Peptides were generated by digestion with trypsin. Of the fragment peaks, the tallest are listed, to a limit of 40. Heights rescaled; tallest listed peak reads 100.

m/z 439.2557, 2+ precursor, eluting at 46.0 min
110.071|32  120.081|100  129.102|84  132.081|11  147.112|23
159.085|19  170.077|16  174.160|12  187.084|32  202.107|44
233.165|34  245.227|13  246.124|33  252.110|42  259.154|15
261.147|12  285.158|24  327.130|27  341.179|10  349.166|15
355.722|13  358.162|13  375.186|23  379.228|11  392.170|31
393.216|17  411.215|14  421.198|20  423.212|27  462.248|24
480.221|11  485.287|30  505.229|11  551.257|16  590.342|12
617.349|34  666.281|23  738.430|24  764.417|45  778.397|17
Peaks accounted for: {"120.081": "immonium F", "129.102": "y1-H2O", "147.112": "y1", "233.165": "a2", "358.162": "internal EDL", "505.229": "b4", "617.349": "y5", "764.417": "y6"}
Putative peptide: LFEDLIK (0.95)
Modifications: none | Formula: C42H68N8O12 | Monoisotopic mass: 876.4957 Da | Bonds covered: 4 of 6 | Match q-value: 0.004 | Order not fixed by the main ion series: E3-D4